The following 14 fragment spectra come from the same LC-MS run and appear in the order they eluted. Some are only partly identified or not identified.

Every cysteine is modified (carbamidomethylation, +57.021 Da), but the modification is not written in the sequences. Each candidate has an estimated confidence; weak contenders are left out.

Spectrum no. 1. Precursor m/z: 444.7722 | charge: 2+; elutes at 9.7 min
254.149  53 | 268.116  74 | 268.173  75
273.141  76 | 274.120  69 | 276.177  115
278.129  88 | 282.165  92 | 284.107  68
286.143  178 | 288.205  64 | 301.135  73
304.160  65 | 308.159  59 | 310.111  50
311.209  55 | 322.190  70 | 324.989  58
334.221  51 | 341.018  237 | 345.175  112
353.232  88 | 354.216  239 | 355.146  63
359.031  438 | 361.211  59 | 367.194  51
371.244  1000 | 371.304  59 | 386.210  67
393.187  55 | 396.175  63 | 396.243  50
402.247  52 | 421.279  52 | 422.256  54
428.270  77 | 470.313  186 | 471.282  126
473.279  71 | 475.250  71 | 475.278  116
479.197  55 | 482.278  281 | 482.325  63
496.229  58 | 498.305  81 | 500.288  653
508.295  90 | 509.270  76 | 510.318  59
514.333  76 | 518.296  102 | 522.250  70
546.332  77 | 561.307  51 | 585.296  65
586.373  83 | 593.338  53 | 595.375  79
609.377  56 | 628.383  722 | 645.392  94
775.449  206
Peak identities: [(371.244, "y(3)"), (500.288, "y(4)"), (628.383, "y(5)"), (775.449, "y(6)"), (353.232, "y(3)-H2O"), (354.216, "y(3)-NH3"), (482.278, "y(4)-H2O")]
Likeliest peptide: LFKEPVR
How sure: probable, 85%

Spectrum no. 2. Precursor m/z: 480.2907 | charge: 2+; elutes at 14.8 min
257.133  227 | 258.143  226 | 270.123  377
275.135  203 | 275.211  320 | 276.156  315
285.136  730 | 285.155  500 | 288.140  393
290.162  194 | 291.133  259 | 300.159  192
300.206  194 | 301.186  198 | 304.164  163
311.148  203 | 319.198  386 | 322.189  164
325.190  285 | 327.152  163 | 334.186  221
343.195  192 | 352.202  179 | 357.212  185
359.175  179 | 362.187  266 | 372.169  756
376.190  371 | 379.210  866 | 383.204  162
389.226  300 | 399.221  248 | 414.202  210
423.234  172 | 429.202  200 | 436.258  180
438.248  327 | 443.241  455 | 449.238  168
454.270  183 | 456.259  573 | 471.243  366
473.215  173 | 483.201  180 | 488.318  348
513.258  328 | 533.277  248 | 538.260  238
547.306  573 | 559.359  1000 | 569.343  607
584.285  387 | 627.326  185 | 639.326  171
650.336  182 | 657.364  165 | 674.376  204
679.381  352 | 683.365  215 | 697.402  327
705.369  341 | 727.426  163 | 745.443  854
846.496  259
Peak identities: [(275.211, "y(2)"), (488.318, "y(4)"), (559.359, "y(5)"), (745.443, "y(6)"), (846.496, "y(7)"), (383.204, "b(3)-H2O")]
Likeliest peptide: LTWANVKK
How sure: probable, 85%
Source protein: Fiber protein Fb15 (LOC123401703, M0YQD9)
Organism: Hordeum vulgare

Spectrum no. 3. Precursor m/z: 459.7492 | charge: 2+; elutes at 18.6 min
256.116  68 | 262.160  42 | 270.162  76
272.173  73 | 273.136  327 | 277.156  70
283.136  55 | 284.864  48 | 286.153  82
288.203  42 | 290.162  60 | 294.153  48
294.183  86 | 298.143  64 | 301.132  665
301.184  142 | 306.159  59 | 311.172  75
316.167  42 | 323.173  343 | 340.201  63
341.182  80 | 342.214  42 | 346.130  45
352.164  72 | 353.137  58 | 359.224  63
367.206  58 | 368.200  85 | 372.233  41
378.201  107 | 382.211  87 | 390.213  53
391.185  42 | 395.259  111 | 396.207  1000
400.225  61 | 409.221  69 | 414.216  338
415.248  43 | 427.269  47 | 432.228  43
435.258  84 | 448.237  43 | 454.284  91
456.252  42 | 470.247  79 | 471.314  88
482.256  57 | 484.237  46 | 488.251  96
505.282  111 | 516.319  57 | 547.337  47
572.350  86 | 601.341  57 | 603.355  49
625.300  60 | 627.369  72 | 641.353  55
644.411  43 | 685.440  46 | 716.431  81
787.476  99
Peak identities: none made
Likeliest peptide: unknown

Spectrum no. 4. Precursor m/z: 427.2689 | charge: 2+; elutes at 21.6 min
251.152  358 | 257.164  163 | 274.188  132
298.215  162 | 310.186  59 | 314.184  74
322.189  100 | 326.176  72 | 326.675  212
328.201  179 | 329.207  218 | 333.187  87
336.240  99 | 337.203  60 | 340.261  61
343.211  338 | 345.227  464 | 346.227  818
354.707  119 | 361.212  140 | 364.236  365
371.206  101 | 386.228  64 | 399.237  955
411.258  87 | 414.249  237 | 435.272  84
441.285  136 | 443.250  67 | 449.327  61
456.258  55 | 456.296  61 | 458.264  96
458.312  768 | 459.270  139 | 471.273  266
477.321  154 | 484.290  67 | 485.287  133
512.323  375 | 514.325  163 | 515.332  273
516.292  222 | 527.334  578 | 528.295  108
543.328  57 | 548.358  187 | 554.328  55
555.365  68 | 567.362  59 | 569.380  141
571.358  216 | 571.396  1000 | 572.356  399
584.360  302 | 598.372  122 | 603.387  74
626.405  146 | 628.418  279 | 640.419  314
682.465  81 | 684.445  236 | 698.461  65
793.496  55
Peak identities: none made
Likeliest peptide: no peptide assigned

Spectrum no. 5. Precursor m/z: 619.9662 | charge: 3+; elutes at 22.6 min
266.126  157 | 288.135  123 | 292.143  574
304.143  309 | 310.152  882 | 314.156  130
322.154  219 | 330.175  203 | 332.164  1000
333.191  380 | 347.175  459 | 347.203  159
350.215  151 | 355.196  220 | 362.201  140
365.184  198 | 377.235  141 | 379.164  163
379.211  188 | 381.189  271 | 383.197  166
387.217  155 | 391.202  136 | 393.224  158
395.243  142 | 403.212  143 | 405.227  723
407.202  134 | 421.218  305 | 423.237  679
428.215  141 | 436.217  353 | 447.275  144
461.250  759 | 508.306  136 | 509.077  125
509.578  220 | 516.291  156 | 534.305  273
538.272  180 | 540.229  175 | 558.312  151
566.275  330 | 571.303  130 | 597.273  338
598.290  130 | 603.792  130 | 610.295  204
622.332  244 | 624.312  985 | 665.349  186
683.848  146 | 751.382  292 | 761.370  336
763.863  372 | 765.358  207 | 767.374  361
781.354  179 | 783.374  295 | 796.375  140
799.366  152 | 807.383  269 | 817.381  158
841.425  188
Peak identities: [(347.203, "y(3)"), (461.250, "y(4)"), (624.312, "y(5)"), (761.370, "y(6)"), (381.189, "y(6)++"), (597.273, "y(10)++"), (763.863, "y(13)++"), (509.578, "y(13)+++"), (807.383, "y(14)++"), (332.164, "b(3)"), (566.275, "b(5)"), (665.349, "b(6)"), (330.175, "y(3)-NH3"), (304.143, "y(5)-NH3++"), (314.156, "b(3)-H2O"), (322.154, "int SPH"), (379.164, "int YNT"), (421.218, "int SPHV"), (447.275, "int PHVL")]
Likeliest peptide: MLSPHVLGM[+15.9949]DHYNTAR
How sure: confident, 99%

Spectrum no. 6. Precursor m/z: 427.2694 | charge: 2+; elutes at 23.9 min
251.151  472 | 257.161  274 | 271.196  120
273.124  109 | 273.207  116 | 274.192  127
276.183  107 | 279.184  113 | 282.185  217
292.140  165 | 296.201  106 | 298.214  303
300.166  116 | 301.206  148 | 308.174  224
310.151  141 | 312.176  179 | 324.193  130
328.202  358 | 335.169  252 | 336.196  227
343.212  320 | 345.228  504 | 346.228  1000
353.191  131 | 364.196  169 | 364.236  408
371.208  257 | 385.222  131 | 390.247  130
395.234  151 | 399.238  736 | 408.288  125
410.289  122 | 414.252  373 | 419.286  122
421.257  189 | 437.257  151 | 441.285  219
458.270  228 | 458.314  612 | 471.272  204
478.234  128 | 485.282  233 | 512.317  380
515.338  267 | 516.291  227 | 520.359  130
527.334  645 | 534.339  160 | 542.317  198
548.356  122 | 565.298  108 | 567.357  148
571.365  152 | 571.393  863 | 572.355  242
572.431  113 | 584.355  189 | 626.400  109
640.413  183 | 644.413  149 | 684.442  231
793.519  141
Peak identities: none made
Likeliest peptide: no confident match

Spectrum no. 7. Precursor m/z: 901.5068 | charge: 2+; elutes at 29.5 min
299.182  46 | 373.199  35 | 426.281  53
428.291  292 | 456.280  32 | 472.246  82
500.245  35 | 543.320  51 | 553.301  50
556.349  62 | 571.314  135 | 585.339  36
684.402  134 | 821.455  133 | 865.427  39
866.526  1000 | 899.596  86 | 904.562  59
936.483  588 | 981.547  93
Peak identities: [(428.291, "y(4)"), (556.349, "y(6)"), (866.526, "y(9)"), (981.547, "y(10)"), (472.246, "b(5)"), (571.314, "b(6)"), (684.402, "b(7)"), (821.455, "b(8)"), (936.483, "b(9)"), (553.301, "b(6)-H2O"), (543.320, "a(6)")]
Likeliest peptide: GVVTDVIHDPGRGAPLAK
How sure: probable, 90%
Source protein: Predicted protein (F2CT73)
Organism: Hordeum vulgare

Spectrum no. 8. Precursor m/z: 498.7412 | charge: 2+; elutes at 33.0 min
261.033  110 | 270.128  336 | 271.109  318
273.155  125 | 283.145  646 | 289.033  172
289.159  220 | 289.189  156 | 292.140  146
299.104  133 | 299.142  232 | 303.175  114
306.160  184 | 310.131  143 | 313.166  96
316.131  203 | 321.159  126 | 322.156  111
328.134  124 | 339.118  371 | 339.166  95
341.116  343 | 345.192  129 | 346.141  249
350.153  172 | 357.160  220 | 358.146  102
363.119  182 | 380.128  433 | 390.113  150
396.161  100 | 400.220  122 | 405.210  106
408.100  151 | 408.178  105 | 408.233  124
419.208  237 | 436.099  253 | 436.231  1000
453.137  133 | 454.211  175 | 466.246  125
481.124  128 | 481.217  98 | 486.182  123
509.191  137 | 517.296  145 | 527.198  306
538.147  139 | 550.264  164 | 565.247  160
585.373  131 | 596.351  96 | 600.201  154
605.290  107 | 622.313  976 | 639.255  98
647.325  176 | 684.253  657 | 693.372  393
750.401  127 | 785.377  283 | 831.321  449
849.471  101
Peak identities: [(289.159, "y(2)"), (436.231, "y(3)"), (622.313, "y(4)"), (785.377, "y(5)"), (419.208, "y(3)-NH3"), (605.290, "y(4)-NH3"), (357.160, "b(3)-H2O"), (358.146, "b(3)-NH3")]
Likeliest peptide: NPYWFNR
How sure: likely, 75%

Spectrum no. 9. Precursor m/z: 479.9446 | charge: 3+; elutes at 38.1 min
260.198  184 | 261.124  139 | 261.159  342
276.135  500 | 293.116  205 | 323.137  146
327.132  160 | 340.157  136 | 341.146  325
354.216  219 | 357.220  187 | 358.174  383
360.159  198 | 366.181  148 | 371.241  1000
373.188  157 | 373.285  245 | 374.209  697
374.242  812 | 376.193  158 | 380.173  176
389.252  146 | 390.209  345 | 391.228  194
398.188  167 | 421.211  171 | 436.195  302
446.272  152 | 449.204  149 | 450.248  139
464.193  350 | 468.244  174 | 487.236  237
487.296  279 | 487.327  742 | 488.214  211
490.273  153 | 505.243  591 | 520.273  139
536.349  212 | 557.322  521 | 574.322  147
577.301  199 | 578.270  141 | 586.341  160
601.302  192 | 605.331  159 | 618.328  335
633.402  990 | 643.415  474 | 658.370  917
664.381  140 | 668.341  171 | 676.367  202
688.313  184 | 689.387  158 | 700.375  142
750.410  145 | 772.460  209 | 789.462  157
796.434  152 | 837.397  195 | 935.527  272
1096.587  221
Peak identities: none made
Likeliest peptide: no confident match

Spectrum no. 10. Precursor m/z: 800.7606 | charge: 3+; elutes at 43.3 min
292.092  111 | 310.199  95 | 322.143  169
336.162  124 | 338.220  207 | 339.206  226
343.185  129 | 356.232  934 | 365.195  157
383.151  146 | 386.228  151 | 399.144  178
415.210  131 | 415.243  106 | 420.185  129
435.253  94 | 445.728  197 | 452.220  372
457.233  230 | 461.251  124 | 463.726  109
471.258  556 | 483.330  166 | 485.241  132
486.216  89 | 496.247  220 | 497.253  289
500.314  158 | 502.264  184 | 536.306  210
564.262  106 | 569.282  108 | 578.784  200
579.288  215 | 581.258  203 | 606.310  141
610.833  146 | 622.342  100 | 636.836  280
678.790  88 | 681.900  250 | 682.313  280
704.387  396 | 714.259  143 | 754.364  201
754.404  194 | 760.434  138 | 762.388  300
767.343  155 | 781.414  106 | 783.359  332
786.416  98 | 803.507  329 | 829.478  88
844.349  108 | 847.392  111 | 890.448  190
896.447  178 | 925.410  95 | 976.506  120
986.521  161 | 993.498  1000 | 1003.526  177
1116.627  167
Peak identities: none made
Likeliest peptide: unknown

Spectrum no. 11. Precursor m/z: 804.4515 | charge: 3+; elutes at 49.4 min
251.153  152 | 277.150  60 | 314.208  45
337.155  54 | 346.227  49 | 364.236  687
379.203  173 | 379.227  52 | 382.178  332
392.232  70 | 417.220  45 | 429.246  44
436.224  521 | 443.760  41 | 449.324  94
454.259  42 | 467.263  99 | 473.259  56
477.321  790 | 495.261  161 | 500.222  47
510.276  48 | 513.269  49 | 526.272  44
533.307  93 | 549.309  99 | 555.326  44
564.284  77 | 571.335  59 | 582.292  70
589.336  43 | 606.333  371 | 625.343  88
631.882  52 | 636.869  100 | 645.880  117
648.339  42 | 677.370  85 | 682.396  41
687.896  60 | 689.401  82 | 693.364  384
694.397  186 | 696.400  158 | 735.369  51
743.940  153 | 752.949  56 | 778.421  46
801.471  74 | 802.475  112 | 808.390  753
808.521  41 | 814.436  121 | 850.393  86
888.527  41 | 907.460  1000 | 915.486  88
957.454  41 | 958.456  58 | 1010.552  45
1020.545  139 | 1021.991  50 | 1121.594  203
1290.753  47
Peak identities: none made
Likeliest peptide: unidentified

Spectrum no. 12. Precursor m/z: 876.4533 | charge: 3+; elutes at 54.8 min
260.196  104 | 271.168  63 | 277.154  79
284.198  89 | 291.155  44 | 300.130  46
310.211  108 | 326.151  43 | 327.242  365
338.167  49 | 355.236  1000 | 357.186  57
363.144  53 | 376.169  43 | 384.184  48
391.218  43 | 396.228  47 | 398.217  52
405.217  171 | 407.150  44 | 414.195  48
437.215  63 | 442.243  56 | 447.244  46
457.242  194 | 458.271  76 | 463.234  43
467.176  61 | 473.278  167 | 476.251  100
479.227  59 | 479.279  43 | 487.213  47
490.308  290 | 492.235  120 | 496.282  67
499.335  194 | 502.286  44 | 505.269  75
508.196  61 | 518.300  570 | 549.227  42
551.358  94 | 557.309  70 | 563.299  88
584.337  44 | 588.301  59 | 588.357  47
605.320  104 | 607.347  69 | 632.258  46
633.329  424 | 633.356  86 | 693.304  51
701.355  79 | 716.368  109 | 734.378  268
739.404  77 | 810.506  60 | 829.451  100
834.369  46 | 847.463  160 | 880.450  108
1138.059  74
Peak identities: [(499.335, "y(4)"), (355.236, "b(4)"), (518.300, "b(5)"), (633.329, "b(6)"), (734.378, "b(7)"), (847.463, "b(8)"), (716.368, "b(7)-H2O"), (829.451, "b(8)-H2O"), (327.242, "a(4)"), (490.308, "a(5)"), (284.198, "int GIL"), (505.269, "int ILYD")]
Likeliest peptide: AGILYDTIDASGGYFICPVDKPVR
How sure: likely, 65%

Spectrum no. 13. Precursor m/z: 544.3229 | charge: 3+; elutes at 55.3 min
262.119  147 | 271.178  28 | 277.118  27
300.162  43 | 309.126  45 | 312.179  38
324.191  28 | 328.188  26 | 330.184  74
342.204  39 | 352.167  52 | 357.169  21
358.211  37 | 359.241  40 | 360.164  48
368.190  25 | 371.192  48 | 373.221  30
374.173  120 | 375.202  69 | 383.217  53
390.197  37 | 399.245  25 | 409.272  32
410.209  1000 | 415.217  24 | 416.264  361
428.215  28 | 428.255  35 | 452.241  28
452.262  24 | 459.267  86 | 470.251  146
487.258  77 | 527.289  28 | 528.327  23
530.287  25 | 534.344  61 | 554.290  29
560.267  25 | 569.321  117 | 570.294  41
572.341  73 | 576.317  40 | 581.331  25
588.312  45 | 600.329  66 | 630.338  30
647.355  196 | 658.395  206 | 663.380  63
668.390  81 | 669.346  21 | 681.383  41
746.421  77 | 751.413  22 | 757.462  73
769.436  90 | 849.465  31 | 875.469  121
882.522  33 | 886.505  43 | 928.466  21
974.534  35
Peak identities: none made
Likeliest peptide: unidentified

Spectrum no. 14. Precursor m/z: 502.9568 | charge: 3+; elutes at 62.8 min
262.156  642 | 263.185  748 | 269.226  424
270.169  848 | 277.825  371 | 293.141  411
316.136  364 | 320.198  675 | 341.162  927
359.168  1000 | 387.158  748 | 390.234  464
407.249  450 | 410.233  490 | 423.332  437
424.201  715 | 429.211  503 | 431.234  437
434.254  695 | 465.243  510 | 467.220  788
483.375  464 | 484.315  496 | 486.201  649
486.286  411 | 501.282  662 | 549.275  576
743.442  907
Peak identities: none made
Likeliest peptide: unknown

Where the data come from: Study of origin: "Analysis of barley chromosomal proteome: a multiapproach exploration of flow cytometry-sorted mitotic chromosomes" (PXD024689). Derived from Hordeum vulgare. Sample conditions: strain: Morex. enzyme=trypsin. Data were collected on maXis.